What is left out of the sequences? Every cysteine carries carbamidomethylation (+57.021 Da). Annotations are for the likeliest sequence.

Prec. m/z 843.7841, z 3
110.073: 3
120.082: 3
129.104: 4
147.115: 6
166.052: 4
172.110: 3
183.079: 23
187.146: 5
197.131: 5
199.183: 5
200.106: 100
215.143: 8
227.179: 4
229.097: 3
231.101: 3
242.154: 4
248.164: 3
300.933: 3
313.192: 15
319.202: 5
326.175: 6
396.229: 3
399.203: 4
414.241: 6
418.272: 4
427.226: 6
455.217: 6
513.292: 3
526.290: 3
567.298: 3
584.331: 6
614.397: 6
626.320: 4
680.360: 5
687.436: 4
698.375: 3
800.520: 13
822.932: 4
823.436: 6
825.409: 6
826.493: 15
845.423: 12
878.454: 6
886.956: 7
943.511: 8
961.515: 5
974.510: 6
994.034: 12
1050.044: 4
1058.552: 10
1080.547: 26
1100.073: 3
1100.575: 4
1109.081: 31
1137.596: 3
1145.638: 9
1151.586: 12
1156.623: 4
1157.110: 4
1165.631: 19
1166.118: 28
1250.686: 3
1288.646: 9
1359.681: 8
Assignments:
ion	m/z
y1 +K	147.115
y2 +T	248.164
y10	1080.547
y11 +A	1151.586
y12 +H	1288.646
y13 +A	1359.681
y16^2 +TAI	822.932
y17^2 +Q	886.956
y18^2 +I	943.511
y19^2 +T	994.034
y20^2 +E	1058.552
y21^2 +T	1109.081
b2 +AQ	200.106
b3 +I	313.192
b4 +T	414.241
y1-18	129.104
y8-18	878.454
y20-17^2	1050.044
y21-18^2	1100.073
y22-18^2	1156.623
y22-17^2	1157.110
b2-17	183.079
b4-18	396.229
b6-18	626.320
b19-18^2	974.510
a2	172.110
internal IT-28	187.146
internal IT-18	197.131
internal IT	215.143
internal TE	231.101
internal QI	242.154
imm. H	110.073
imm. F	120.082
y16^2 iso1	823.436
y21-18^2 iso1	1100.575
Putative IDs:
* AQITETIQTAIAHAPSAFNSQTTK, probability 99%
Monoisotopic mass: 2528.2871 Da
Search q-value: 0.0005
Measured neutral mass: 2528.330 Da
Peptide ends: one end was not made by the enzyme

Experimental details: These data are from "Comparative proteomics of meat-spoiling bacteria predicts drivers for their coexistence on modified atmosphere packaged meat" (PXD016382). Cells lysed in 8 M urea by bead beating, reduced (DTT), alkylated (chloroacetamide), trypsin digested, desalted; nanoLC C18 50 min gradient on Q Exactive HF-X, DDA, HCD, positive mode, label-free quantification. The proteins underwent trypsin digestion. Which instrument and fragmentation? Q Exactive HF-X and HCD.